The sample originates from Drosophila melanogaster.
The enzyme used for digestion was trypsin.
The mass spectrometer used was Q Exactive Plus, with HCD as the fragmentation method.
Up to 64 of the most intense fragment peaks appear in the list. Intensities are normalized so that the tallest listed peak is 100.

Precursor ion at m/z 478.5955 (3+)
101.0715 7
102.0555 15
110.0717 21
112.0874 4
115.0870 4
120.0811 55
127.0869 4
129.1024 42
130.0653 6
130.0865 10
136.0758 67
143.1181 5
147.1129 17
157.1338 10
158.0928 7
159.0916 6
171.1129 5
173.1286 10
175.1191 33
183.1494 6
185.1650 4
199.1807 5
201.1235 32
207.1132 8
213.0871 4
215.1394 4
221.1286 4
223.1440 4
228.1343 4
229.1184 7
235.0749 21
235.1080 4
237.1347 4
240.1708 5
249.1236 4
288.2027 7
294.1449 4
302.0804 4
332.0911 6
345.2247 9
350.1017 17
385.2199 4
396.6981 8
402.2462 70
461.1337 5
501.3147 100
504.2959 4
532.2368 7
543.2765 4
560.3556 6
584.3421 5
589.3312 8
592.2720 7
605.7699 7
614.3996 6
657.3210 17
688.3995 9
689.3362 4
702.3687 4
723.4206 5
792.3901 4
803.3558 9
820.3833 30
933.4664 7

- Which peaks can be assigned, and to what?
  y1 = 175.1191, y2 = 288.2027, y3 = 345.2247, y4 = 402.2462, y5 = 501.3147, y6 = 614.3996, b2 = 229.1184, b5 = 543.2765, b6 = 657.3210, b7 = 820.3833, b8 = 933.4664, y1-NH3 = 158.0928, y4-NH3 = 385.2199, b7-NH3 = 803.3558, a2 = 201.1235, a7 = 792.3901, int. GL-CO = 143.1181, int. GL = 171.1129, int. GGL = 228.1343, Imm-R-NH3 = 112.0874, Imm-Y = 136.0758

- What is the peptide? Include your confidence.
  #1 DLDKANYIVGGLR 99%

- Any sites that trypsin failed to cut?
  The chain stayed uncut after K4, which makes 1.

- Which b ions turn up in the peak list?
  b2, b5, b6, b7 and b8.